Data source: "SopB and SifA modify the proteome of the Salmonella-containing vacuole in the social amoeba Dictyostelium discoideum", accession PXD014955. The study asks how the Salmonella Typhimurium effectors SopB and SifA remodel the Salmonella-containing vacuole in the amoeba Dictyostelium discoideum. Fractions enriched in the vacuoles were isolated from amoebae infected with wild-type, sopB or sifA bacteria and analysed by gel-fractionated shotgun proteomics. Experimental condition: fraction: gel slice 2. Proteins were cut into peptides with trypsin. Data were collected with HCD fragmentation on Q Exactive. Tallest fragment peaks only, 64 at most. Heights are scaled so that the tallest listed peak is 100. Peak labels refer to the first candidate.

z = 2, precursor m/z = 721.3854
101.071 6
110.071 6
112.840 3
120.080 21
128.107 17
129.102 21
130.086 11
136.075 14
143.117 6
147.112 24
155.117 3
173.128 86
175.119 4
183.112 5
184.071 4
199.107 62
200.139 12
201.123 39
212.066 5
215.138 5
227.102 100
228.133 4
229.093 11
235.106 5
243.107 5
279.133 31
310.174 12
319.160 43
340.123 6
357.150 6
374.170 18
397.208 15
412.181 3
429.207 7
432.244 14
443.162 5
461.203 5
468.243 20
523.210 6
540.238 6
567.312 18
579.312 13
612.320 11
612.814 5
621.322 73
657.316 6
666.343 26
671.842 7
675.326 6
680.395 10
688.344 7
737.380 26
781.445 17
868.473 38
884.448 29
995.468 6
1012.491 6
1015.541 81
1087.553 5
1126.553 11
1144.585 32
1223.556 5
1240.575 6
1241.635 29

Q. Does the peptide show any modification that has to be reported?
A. None to report.

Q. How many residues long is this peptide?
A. The peptide is 13 residues long.

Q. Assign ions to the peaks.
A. 227.102 internal PE; 173.128 a(2); 1015.541 y(9); 621.322 y(11) 2+; 199.107 internal TP; 201.123 b(2); 868.473 y(8); 1144.585 y(10); 1241.635 y(11); 147.112 y(1); 120.080 F immonium; 129.102 y(1)-H2O; 468.243 y(4); 374.170 internal PEF; 567.312 y(5); 781.445 y(7); 397.208 y(3); 136.075 Y immonium; 310.174 y(2); 130.086 y(1)-NH3; 612.320 y(11)-H2O 2+; 680.395 y(6); 671.842 y(12) 2+; 235.106 internal FS; 183.112 b(2)-H2O; 461.203 internal PEFS; 215.138 internal TL; 612.814 y(11)-NH3 2+

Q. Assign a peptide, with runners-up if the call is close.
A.
1) VTPEFSTLVASYK (99%)

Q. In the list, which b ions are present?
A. b2.

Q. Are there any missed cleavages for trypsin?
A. No, none.

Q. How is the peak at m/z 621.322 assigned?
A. Ion y(11) 2+ is the peak at m/z 621.322: the last 11 residues (PEFSTLVASYK), charge 2+.

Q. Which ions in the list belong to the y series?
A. y1, y2, y3, y4, y5, y6, y7, y8, y9, y10, y11 and y12.